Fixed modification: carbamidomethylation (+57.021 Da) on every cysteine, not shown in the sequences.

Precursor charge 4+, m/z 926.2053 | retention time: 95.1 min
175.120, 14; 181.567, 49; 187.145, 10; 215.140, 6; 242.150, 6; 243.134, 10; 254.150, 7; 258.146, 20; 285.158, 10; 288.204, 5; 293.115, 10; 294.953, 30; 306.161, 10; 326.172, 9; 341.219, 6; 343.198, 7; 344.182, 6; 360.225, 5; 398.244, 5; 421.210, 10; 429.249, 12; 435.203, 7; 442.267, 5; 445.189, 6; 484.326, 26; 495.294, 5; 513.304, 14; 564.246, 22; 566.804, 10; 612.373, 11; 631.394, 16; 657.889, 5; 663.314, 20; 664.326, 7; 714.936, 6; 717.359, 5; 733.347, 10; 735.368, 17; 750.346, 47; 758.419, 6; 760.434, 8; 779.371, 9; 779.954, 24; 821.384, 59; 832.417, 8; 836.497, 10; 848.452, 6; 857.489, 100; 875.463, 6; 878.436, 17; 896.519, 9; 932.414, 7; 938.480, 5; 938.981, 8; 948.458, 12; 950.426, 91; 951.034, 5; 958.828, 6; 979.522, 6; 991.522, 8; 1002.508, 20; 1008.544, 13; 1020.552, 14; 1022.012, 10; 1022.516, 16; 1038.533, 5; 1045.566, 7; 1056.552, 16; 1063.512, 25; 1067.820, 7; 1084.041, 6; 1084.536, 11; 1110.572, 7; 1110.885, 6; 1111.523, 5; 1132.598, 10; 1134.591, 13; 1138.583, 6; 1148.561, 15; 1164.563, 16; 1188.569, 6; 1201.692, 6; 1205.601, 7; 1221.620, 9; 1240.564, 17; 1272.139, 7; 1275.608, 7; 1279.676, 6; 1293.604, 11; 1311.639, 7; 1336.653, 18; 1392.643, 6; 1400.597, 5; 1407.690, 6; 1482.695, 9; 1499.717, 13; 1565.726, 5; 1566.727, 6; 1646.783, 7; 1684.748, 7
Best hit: ASLAK[Acetyl]VNK[Acetyl]CPPDHPYIQYELETIEASVEEMR (0.90)
PTMs: acetylation on K5 and acetylation on K8 | Calculated monoisotopic mass: 3700.7753 Da | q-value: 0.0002 | From protein: Low-affinity glucose transporter HXT1 (HXT1, P32465) | Position in protein: 274-304 | Species: Saccharomyces cerevisiae | Neutral mass: 3700.792 Da | Order not shown by the fragments: A1-A4, N7-K8, P10-I16
Assigned peaks: 175.120 = y1, 254.150 = b3-H2O, 258.146 = internal-ASV, 306.161 = y2, 326.172 = internal-LET-H2O, 341.219 = internal-AK[Acetyl]V, 343.198 = b4, 344.182 = internal-LET, 435.203 = y3, 442.267 = internal-SLAK[Acetyl], 445.189 = internal-NK[Acetyl]C, 495.294 = b5-H2O, 513.304 = b5, 564.246 = y4, 612.373 = b6, 663.314 = y5, 750.346 = y6, 821.384 = y7, 896.519 = b8, 932.414 = y8-H2O, 938.480 = b16^2, 938.981 = b16^2 M+1, 950.426 = y8, 1002.508 = b17^2, 1056.552 = b9, 1063.512 = y9, 1084.041 = b18^2, 1084.536 = b18^2 M+1, 1148.561 = b19^2, 1164.563 = y10, 1293.604 = y11, 1311.639 = b22-NH3^2

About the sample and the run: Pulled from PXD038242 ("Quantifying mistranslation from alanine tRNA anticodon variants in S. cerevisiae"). The sample was sourced from Saccharomyces cerevisiae. Bead-beating lysis, reduction/alkylation, LysC digestion (or Sulfo-NHS acetylation plus trypsin for Lys variants), C18 stage-tip desalting; C18 nanoLC 95-min gradient, Orbitrap Eclipse data-dependent HCD MS/MS. Recorded for this sample: material: cells; medium: medium lacking leucine and uracil. The protease used was trypsin. The measurements used Orbitrap Eclipse as the mass spectrometer and HCD for fragmentation.